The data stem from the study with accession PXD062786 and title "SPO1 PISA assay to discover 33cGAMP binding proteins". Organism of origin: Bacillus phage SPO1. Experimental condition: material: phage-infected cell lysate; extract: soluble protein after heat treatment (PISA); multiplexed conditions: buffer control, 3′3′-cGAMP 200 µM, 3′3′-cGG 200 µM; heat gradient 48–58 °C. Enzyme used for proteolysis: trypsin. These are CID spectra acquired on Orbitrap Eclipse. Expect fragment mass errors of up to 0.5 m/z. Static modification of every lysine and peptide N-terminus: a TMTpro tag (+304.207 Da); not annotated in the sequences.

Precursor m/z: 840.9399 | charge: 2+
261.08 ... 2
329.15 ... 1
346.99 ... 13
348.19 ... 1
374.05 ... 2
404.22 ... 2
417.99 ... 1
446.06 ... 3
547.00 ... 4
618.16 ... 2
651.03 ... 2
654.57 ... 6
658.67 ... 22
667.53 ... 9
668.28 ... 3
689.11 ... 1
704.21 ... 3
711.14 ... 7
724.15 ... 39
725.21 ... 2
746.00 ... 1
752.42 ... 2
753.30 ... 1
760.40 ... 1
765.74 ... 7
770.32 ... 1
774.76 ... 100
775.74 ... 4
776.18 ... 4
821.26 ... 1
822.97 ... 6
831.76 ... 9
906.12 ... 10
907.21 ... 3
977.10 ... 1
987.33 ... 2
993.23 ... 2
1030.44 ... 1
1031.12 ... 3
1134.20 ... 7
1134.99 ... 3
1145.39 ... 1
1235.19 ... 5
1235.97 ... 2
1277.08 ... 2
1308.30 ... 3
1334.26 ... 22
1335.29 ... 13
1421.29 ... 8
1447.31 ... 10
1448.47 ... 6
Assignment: VGDQAPDFTVLTN (firm)
Bond coverage: 7 of 12
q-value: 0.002
Neutral mass: 1679.865 Da
Termini: one end was not made by the enzyme
Fragment annotation: 346.99 y3, 404.22 b1, 446.06 y4, 547.00 y5, 704.21 b4, 831.76 prec-H2O++, 906.12 y8, 907.21 y8 isotope, 1134.20 b8, 1235.19 b9, 1334.26 b10, 1335.29 b10 isotope, 1447.31 b11, 1448.47 b11 isotope